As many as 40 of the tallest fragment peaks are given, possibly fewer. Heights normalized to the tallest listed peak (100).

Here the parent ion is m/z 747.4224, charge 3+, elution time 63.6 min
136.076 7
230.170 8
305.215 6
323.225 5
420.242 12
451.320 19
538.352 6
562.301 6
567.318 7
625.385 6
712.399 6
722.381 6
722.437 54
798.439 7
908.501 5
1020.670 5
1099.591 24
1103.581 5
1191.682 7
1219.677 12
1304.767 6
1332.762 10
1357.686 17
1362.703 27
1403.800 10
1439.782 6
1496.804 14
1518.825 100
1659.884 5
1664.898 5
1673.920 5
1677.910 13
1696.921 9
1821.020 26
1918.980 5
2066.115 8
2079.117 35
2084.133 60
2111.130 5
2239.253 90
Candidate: (+304.21)-DYRPQVGVIADPSSK(+304.21) - 99%
Monoisotopic mass: 2239.2458 Da
Precursor mass error: -0.2 ppm
Matched intensity: 44%
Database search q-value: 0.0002
Protein match: Collagen type XII alpha 1 chain (Col12a1, A0A0G2KAJ7)
Protein's organism: Rattus norvegicus
Measured neutral mass: 2239.245 Da
Fragment assignments:
- Imm-Y, 136.076
- whole tag, 305.215
- b(1), 420.242
- y(1), 451.320
- y(2), 538.352
- y(3), 625.385
- b(3)-NH3, 722.381
- y(4), 722.437
- y(6), 908.501
- b(7)-NH3, 1103.581
- a(8), 1191.682
- b(8), 1219.677
- a(9), 1304.767
- b(9), 1332.762
- b(10), 1403.800
- b(11), 1518.825
- y(14), 1821.020

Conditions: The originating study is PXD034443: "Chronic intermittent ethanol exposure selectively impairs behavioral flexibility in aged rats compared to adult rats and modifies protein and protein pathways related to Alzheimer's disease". The material is from Rattus norvegicus. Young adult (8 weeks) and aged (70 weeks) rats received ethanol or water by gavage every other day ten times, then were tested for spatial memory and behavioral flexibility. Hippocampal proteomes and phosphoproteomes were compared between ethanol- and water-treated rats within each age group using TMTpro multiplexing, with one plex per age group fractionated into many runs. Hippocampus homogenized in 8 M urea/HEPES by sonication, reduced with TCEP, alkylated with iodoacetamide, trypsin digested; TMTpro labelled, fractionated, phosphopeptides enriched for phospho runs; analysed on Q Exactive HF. The sample: material: hippocampus; time: young adult (8 weeks old at start); tmt mix: ethanol gavage and water gavage rats; fraction: 3. Protease used: trypsin. Instrument = Q Exactive HF.